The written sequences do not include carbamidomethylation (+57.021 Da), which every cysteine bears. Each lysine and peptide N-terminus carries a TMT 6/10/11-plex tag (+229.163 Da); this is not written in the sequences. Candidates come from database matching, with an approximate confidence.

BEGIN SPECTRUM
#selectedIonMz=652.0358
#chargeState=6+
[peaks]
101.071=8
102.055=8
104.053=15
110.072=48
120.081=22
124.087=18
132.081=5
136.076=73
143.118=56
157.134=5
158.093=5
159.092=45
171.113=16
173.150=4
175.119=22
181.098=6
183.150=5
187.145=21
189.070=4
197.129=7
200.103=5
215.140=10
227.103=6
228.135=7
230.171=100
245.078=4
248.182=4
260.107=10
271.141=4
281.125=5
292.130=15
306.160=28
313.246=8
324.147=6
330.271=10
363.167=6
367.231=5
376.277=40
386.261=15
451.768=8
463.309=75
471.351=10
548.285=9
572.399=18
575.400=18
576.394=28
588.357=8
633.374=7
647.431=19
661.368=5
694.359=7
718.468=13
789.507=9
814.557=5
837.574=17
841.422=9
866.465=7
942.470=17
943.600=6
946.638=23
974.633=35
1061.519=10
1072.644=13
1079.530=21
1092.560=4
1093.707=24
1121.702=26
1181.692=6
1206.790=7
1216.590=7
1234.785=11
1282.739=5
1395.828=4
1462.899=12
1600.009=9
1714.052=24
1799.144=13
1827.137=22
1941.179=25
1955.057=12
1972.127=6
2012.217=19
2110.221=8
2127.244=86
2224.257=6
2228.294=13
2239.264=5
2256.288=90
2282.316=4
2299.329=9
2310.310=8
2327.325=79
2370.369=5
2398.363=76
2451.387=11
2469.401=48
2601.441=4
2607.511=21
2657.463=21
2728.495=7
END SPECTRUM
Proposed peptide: AVGKEELGKNINADEAAAMGAVYQAAALSK
Confidence: 99%
Could also be: none found
Mods: only the fixed ones | Formula: C160[13C]16H292N40[15N]4O52S | Calculated monoisotopic mass: 3906.1696 Da | Mass error: +0.4 ppm | Bonds covered: 21 of 29 | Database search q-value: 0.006 | Protein: Hypoxia up-regulated protein 1 (HYOU1, Q9Y4L1) | Protein's organism: Homo sapiens | Order not fixed by the main ion series: A1-K4, L7-K9, M19-G20, V22-Q24
Annotated peaks:
ion	m/z
Imm-Q	101.071
Imm-E	102.055
Imm-M	104.053
Imm-Y	136.076
internal LG-28	143.118
internal LG	171.113
internal MG	189.070
internal QA	200.103
internal NI	228.135
cleaved tag	230.171
internal DE	245.078
internal AMG	260.107
internal QAA	271.141
internal YQ	292.130
internal YQA	363.167
y1	376.277
y2	463.309
y3	576.394
y4	647.431
y5	718.468
y6	789.507
b4	814.557
b5	943.600
b6	1072.644
b9	1600.009
b10	1714.052
a11	1799.144
b11	1827.137
b12	1941.179
b13	2012.217
b14-17	2110.221
b14	2127.244
a15	2228.294
b15-17	2239.264
b15	2256.288
a16	2299.329
b16-17	2310.310
b16	2327.325
a17	2370.369
b17	2398.363
b18-18	2451.387
b18	2469.401
b20	2657.463
b21	2728.495

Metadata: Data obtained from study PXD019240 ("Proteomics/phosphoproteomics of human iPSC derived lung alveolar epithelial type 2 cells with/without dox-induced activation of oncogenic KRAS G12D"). Origin (species): Homo sapiens. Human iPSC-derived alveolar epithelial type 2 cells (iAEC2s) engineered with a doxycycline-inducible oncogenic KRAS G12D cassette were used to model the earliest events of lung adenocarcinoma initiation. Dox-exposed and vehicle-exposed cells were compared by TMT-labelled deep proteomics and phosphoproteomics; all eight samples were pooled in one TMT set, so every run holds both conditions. Recorded for this sample: strain: iPSC line with NKX2-1 GFP and SFTPC tdTomato reporters; material: iPSC-derived alveolar epithelial type 2 cells; genotype: doxycycline-inducible KRAS G12D in AAVS1; extract: whole proteome; tmt mix: doxycycline vs vehicle. Digested with trypsin. Acquired on Q Exactive HF-X. Fragment peaks have been charge-reduced to 1+ wherever their charge could be determined.